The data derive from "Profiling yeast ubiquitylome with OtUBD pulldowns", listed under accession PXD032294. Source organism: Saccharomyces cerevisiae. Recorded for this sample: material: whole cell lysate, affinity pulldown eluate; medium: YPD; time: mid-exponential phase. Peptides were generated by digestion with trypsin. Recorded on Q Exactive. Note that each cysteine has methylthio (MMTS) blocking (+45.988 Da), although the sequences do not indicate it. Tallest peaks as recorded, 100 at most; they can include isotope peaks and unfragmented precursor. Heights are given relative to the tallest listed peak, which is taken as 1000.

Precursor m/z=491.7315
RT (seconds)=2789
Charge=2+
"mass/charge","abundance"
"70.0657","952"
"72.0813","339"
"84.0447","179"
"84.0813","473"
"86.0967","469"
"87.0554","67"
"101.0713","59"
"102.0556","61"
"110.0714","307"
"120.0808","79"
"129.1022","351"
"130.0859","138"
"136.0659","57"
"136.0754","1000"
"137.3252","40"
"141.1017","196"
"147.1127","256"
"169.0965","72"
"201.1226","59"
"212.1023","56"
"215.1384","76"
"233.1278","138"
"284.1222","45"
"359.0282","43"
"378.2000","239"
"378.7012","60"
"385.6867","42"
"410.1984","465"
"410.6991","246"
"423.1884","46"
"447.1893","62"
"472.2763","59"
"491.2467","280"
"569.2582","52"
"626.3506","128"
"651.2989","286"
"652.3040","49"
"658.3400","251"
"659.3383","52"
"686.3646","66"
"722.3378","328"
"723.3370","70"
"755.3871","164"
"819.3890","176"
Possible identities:
- YPADIM[+15.9949]EK | 0.99
Elemental formula: C43H67N9O15S | Monoisotopic mass: 981.4477 Da | Share of listed intensity explained: 80% | From protein: Importin subunit beta-3 (PSE1, P32337) | Protein positions: 1076-1083 | Protein's organism: Saccharomyces cerevisiae | Precursor neutral mass: 981.448 Da
Ion assignments:
ion	m/z
imm P	70.07
imm E-H2O	84.04
imm K-NH3	84.08
imm L/I	86.10
imm E	102.06
y1-H2O	129.10
y1-NH3	130.09
imm Y	136.08
int(PA-CO)	141.10
y1	147.11
int(PA)	169.10
a2	233.13
int(PAD)	284.12
y7-CH4SO 2+	378.20
y7-CH4SO 2+ 13C	378.70
y7 2+	410.20
y7 2+ 13C	410.70
y3	423.19
b4	447.19
y4-CH4SO	472.28
y5	651.30
y5 13C	652.30
y6-CH4SO	658.34
y6-CH4SO 13C	659.34
y6	722.34
y6 13C	723.34
y7-CH4SO	755.39
y7	819.39